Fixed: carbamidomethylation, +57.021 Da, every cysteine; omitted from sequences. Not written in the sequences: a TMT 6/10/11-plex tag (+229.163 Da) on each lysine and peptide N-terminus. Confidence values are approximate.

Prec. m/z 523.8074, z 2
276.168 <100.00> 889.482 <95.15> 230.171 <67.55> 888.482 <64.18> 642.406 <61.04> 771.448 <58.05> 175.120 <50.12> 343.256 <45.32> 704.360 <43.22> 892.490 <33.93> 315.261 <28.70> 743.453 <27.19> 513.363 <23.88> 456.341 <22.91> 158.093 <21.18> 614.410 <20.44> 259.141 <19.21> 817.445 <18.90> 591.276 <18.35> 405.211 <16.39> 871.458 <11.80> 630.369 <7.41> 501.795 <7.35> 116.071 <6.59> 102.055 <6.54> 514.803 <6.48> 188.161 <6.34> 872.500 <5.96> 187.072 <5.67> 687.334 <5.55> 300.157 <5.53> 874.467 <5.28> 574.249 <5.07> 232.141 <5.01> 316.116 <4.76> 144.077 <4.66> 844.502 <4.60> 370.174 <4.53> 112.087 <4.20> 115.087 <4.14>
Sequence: IIGEETR
Certainty: firm, 99%
Mods: only the fixed ones
Molecular formula: C42[13C]4H80N11[15N]O15
Monoisotopic mass: 1045.5971 Da
Mass error: +3.0 ppm
Share of listed intensity explained: 71%
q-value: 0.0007
Protein: Tryptophan synthase beta chain (trpB, B8FVH6)
Location: 214-220
Protein's organism: Desulfitobacterium hafniense
Observed mass: 1045.600 Da
Order taken from the database: none
Peak annotations: 102.055 -> immonium E, 112.087 -> immonium R-NH3, 158.093 -> y1-NH3, 175.120 -> y1, 187.072 -> GE internal, 230.171 -> whole tag, 259.141 -> y2-NH3, 276.168 -> y2, 300.157 -> IGE internal, 315.261 -> a1, 316.116 -> GEE internal, 343.256 -> b1, 405.211 -> y3, 456.341 -> b2, 513.363 -> b3, 514.803 -> precursor-H2O^2+, 574.249 -> y5-NH3, 591.276 -> y5, 614.410 -> a4, 642.406 -> b4, 687.334 -> y6-NH3, 704.360 -> y6, 743.453 -> a5, 771.448 -> b5, 844.502 -> a6, 872.500 -> b6

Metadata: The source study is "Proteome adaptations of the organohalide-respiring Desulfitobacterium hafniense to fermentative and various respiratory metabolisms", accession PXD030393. Material from Desulfitobacterium hafniense DCB-2 was analysed. Conditions of this sample: strain: DCB-2; material: cells; extract: OFF-Gel peptide fraction; fraction: 01. Protein digestion was performed with trypsin. MS instrument: Orbitrap Fusion Lumos | fragmentation: HCD.